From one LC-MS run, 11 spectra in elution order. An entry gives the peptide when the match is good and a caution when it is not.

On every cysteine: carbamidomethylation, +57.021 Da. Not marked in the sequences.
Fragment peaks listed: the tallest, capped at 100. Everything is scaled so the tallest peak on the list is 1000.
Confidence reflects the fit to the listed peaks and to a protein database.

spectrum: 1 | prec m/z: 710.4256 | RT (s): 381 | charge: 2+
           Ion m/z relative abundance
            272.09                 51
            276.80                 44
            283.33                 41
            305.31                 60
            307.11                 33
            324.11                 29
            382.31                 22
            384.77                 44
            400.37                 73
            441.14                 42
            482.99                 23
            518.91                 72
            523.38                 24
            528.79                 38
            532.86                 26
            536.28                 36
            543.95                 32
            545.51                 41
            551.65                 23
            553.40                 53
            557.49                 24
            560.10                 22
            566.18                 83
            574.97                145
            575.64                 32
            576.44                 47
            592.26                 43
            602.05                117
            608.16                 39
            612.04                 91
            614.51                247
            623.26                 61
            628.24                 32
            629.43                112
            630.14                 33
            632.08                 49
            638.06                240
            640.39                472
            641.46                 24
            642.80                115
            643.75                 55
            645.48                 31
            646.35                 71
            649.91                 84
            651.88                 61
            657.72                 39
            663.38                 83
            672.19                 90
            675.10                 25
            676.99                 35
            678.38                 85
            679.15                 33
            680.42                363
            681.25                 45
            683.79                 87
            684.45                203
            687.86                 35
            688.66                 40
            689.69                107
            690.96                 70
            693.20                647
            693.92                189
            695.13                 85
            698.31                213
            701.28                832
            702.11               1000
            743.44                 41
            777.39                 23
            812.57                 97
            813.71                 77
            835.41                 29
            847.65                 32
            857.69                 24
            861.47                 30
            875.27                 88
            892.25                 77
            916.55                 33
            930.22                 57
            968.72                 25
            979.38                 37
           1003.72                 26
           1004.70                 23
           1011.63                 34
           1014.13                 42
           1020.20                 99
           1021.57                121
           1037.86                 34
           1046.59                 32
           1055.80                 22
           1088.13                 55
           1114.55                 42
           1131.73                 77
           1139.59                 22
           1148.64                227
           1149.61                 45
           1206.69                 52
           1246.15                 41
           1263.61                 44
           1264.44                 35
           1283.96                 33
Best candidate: KWHRNGIKKPR
Posterior probability: 0.99
Ion assignments:
ion	m/z
y2	272.09
y3	400.37
y6	698.31
y7	812.57
b4	608.16
b9	1148.64
b9^2	574.97
b7-17	875.27
p-18^2	701.28
b9 isotope	1149.61

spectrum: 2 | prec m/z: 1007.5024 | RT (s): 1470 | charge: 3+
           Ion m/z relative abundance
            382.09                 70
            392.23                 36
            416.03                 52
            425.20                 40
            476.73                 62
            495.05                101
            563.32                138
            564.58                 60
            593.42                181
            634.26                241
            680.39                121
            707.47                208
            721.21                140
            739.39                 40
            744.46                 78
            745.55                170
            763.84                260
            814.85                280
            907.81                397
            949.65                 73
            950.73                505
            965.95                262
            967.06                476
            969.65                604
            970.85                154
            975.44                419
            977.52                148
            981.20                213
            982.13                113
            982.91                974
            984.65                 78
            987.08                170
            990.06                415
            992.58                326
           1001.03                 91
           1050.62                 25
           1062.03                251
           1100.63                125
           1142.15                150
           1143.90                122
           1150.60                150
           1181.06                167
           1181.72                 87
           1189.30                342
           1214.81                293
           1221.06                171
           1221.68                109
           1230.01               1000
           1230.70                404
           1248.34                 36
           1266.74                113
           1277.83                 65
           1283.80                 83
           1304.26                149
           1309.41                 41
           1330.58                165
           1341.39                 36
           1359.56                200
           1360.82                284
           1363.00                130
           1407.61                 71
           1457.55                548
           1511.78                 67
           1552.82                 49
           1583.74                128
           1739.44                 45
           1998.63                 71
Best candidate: GDKDFPPAAAQVAHQKPHASMDKHPSPR
Posterior probability: 0.90
Ion assignments:
ion	m/z
y5	593.42
y6	721.21
y8	967.06
y12	1359.56
y12^2	680.39
y13^2	744.46
y19^2	1062.03
y22^2	1181.06
y23^2	1230.01
y25^2	1360.82
y25^3	907.81
b4	416.03
b22^2	1150.60
b23^2	1214.81
b7-18	739.39
b5 or y10^2	563.32
b19-18^2 or b19-17^2	975.44
y23-17^2 or y23-18^2	1221.06

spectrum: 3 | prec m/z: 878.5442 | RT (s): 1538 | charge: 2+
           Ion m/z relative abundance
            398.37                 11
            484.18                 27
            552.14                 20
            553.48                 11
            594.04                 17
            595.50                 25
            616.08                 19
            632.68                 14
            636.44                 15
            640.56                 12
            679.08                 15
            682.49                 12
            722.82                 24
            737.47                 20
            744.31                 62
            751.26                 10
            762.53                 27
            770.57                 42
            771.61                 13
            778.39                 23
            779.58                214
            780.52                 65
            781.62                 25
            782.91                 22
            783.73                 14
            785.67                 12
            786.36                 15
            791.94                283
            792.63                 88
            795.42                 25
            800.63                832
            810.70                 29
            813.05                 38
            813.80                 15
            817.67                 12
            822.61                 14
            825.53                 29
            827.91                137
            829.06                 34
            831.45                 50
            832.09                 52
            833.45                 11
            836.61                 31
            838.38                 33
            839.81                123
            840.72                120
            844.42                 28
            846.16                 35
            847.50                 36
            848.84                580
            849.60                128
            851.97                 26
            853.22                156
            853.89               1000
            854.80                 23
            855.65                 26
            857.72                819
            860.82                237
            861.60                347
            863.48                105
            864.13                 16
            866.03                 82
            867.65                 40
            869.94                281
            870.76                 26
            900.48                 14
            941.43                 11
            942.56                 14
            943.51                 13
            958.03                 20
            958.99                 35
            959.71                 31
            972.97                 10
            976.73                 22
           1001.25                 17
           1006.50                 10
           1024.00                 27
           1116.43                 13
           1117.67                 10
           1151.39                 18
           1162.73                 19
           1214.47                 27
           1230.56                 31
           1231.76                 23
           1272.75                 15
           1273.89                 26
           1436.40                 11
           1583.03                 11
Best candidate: RIAPRPASGPIRPIVR
Posterior probability: 0.98
Ion assignments:
ion	m/z
y4	484.18
y15^2	800.63
b7	762.53
y9-18	976.73
b8-18	831.45

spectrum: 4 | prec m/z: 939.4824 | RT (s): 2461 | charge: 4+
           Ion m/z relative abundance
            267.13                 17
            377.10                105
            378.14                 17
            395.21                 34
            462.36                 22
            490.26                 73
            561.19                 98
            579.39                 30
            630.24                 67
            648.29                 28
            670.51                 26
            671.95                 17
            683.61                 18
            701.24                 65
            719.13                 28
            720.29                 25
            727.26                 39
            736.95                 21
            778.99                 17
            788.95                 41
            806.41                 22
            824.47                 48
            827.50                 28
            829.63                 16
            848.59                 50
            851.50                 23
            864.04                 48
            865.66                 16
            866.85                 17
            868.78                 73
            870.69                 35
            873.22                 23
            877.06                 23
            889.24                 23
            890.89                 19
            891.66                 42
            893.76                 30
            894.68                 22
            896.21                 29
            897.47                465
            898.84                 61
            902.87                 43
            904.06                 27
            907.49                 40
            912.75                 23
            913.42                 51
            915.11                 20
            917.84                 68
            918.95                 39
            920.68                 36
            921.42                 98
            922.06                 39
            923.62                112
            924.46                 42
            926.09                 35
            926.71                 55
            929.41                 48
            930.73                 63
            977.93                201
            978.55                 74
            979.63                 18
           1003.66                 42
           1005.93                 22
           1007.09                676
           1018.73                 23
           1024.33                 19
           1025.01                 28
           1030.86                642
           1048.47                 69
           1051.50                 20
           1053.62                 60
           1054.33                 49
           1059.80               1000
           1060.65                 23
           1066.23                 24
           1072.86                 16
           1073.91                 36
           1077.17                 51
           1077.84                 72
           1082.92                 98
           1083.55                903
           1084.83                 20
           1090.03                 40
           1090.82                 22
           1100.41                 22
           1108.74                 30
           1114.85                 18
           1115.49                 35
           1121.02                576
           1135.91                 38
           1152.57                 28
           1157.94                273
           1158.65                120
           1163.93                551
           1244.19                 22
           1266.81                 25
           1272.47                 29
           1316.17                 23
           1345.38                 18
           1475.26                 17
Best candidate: EHQLASASELPLGSRPAPQPPVPRPEHCEGAAAGLK
Posterior probability: 0.90
Ion assignments:
ion	m/z
y21^2	1090.03
y26^3	897.47
y28^3	977.93
y29^3	1007.09
y30^3	1030.86
y31^3	1059.80
y32^3	1083.55
y33^3	1121.02
y34^3	1163.93
b2	267.13
b3	395.21
b5	579.39
b8	824.47
b18^2	921.42
b21^2	1082.92
b3-18	377.10
b4-18	490.26
b5-18	561.19
b6-18	648.29
b8-18	806.41
b10-18	1048.47
y34-18^3 or y34-17^3	1157.94
b3-18 isotope	378.14

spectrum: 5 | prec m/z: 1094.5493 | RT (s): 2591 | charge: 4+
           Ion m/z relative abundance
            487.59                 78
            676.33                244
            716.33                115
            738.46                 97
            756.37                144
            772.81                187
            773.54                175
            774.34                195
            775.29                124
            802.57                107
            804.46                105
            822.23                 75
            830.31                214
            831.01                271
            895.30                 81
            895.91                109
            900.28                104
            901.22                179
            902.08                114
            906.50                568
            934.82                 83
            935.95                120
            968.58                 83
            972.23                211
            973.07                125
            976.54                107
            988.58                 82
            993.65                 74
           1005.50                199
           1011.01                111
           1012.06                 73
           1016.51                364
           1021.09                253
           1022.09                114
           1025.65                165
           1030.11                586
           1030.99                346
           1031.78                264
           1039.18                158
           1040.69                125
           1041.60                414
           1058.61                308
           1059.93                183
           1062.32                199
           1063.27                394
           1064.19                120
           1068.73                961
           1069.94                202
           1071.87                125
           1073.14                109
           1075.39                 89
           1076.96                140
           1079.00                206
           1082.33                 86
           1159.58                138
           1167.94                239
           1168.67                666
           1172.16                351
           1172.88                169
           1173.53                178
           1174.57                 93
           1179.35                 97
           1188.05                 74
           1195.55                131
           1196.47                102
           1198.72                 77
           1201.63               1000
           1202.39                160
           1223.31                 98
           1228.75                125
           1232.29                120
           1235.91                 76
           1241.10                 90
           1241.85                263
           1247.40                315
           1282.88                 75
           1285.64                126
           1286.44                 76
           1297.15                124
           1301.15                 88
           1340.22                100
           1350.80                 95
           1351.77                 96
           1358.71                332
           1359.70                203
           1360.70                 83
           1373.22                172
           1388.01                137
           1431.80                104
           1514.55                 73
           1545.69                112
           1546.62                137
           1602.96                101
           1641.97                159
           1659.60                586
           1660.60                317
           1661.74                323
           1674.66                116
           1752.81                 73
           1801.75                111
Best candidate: TIVCYHPSVDIPYEHTKPIPRPDPVHNNEETHDQVLK
Posterior probability: 0.99
Ion assignments:
ion	m/z
y4	487.59
y18^2	1063.27
y21^2	1232.29
y22^2	1282.88
y27^3	1068.73
y30^2	1752.81
y31^2	1801.75
y31^3	1201.63
y32^3	1247.40
y35^3	1388.01
b6	774.34
b11	1285.64
b14	1674.66
b17^2	1021.09
b22^2	1301.15
b23^2	1358.71
b6-18	756.37
b15^2 or b23^3	906.50
b13 or y26^2	1545.69
y14 or y28^2	1659.60
b6 isotope	775.29
b11 isotope	1286.44

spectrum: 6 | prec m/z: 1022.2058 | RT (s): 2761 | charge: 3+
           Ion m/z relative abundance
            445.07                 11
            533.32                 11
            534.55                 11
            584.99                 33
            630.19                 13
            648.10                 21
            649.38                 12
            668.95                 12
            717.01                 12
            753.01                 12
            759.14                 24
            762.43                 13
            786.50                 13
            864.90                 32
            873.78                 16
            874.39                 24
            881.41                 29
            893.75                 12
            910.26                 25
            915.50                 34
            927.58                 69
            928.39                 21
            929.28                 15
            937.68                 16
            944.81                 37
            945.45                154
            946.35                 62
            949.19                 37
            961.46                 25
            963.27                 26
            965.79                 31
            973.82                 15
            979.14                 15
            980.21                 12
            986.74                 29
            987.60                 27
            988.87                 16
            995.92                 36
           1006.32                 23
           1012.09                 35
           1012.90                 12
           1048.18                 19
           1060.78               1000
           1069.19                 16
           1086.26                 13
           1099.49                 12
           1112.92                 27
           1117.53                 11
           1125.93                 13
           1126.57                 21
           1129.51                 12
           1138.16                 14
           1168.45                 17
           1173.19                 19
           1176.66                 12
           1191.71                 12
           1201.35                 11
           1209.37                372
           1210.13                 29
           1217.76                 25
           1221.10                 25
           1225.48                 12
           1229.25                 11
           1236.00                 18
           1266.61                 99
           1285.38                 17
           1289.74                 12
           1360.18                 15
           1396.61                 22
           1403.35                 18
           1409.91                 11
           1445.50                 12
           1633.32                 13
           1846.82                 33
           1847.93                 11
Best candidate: M[+15.9949]ISNADPSIPPPPRAPAPAPPGTVTQVDVR
Posterior probability: 0.90
Ion assignments:
ion	m/z
y11^2	584.99
y18^2	915.50
y20^2	1012.09
y21^2	1060.78
y24^2	1209.37
y25^2	1266.61
b6	648.10
b9	945.45
b17^2	864.90
b19^2	949.19
b9 isotope	946.35

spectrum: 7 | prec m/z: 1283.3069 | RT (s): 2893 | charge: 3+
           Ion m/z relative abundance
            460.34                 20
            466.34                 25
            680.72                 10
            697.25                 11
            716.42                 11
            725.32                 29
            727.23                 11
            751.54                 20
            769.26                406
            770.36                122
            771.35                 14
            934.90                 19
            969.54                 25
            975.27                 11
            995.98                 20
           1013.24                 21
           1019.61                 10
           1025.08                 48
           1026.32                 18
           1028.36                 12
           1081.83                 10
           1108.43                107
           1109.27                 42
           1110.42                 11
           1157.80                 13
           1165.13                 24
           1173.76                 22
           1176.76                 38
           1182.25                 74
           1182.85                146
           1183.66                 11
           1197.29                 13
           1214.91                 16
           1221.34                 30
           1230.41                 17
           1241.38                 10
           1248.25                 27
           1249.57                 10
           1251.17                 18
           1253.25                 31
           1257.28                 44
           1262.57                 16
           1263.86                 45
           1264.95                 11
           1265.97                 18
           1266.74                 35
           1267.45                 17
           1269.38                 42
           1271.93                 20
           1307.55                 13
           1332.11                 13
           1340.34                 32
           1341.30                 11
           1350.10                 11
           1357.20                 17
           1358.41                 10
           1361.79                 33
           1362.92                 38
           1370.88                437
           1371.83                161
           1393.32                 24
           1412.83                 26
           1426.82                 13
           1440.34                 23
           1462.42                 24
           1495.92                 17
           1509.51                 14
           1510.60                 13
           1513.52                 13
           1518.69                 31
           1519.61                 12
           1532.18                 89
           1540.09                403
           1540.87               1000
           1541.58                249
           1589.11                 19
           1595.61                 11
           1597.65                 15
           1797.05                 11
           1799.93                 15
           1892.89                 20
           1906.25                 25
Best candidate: TSDRPPDPLEPPSLPAERPGPPTPAAAHSIPYNSCR
Posterior probability: 0.90
Ion assignments:
ion	m/z
y18	1892.89
y19^2	1025.08
y22^2	1173.76
y26^2	1370.88
y29^2	1540.09
b4	460.34
b7	769.26
b10	1108.43
y29-17^2	1532.18
b18-18^2	969.54
b7 isotope	770.36
b10 isotope	1109.27

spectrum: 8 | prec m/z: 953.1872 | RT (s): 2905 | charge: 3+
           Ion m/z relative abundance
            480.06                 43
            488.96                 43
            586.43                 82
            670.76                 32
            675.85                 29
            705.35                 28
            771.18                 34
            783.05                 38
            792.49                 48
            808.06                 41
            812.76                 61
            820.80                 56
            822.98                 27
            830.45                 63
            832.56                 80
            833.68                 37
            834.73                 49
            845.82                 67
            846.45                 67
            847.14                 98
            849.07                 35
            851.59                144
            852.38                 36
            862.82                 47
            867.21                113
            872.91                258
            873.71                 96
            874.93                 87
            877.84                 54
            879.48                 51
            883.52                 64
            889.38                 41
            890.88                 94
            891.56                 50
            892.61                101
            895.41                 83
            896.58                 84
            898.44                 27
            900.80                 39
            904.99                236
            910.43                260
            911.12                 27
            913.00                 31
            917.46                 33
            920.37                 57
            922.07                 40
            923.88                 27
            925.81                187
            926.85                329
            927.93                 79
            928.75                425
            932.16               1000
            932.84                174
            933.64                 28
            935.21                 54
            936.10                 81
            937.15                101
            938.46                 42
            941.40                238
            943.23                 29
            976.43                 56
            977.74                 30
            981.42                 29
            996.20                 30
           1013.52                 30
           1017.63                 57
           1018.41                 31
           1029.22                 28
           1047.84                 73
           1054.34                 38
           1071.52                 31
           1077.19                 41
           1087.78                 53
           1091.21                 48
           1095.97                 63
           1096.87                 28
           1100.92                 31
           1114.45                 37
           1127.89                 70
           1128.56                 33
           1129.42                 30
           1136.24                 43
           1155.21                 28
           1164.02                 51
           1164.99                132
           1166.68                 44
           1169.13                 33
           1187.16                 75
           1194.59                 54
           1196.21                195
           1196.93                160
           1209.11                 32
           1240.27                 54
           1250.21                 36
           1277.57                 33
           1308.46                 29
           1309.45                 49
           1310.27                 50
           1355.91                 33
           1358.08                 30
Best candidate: VAAPKHWM[+15.9949]LDKLTGVFAPRPSTGPHK
Posterior probability: 0.95
Ion assignments:
ion	m/z
y8	879.48
y11	1194.59
y16^2	847.14
y17^2	904.99
y21^2	1196.21
y23^3	872.91
b17^2	941.40
b6-18	586.43
b17-18^2 or b17-17^2	932.84

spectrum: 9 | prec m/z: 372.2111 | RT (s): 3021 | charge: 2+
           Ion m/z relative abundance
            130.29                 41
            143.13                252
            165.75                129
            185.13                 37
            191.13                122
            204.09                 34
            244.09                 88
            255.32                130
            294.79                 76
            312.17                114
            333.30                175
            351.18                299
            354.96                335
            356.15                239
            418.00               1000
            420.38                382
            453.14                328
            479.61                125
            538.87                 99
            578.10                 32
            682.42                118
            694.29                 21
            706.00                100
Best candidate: unidentified

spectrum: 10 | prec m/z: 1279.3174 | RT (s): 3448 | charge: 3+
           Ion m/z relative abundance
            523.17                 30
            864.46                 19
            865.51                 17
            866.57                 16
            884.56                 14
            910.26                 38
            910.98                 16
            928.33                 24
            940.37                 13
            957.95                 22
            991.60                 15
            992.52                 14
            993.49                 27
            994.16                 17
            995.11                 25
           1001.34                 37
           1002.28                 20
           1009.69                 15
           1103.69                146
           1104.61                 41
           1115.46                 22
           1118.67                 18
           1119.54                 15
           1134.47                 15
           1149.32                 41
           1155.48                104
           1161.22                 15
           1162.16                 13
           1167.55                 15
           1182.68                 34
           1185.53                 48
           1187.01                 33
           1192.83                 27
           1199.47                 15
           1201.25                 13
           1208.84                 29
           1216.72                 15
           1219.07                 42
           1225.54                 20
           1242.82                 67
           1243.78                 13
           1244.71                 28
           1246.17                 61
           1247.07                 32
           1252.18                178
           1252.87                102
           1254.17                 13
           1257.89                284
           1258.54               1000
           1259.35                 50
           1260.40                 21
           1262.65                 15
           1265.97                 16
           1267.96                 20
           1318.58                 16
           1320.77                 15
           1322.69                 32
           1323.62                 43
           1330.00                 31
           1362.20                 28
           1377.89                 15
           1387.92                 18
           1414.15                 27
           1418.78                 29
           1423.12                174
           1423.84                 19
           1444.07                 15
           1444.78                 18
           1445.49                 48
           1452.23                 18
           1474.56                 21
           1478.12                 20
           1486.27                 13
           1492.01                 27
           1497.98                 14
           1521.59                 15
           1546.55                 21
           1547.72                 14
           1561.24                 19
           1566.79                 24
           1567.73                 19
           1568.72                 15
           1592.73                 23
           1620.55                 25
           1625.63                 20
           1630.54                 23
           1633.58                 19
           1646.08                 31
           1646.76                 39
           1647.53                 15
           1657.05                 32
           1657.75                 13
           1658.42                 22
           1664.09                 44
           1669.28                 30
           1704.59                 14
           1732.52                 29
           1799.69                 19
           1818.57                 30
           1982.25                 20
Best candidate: M[+15.9949]LLHSEQHPGQLKDNVSSPGGATIHALHVLESGGFR
Posterior probability: 0.90
Ion assignments:
ion	m/z
y5	523.17
y9	1001.34
y11	1185.53
y12	1322.69
y22^2	1103.69
y28^2	1423.12
b14	1630.54
b24^2	1257.89
b30^2	1592.73
y16-18	1646.76
y9 isotope	1002.28

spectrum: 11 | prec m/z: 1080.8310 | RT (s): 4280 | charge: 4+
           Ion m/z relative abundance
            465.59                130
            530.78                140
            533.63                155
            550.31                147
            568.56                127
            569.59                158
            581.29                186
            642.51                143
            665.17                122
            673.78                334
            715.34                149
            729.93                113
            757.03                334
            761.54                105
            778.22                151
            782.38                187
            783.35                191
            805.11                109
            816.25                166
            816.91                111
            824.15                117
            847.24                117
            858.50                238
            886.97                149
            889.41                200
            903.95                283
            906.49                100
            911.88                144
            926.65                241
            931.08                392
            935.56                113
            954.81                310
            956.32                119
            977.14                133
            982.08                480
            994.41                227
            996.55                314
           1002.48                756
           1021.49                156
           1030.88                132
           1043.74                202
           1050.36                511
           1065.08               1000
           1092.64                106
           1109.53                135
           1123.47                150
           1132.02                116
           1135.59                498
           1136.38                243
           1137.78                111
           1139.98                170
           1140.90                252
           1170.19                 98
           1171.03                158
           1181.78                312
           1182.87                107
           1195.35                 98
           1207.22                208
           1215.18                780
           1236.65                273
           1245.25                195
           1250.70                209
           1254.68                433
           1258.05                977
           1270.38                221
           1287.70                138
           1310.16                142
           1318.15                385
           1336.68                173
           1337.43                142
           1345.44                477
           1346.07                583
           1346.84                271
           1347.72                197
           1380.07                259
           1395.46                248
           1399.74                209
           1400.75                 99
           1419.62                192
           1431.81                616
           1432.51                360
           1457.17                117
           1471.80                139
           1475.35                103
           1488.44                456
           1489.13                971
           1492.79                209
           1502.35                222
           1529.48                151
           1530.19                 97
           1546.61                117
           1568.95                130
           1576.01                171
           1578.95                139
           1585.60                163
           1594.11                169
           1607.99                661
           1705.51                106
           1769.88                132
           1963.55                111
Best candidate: NAQHVEVESIPLPDM[+15.9949]PHAPSNILIQDIPLPGAQPPSILKK
Posterior probability: 0.90
Ion assignments:
ion	m/z
y9	982.08
y11	1135.59
y11^2	568.56
y13	1346.07
y13^2	673.78
y19^2	1021.49
y35^3	1258.05
b5	550.31
b17^2	956.32
b21^2	1140.90
b26^2	1431.81
b27^2	1488.44
b7-17	761.54

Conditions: Source species: Homo sapiens. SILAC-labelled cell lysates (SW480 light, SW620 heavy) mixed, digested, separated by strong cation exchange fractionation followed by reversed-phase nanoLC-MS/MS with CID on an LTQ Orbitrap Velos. Sample details: material: cultured cells; health: colorectal cancer; mixed cell lines: SW480 (non-metastatic) and SW620 (metastatic). Enzyme: trypsin. MS instrument: LTQ Orbitrap Velos. Fragments were measured at unit resolution, so match them within 0.5 m/z.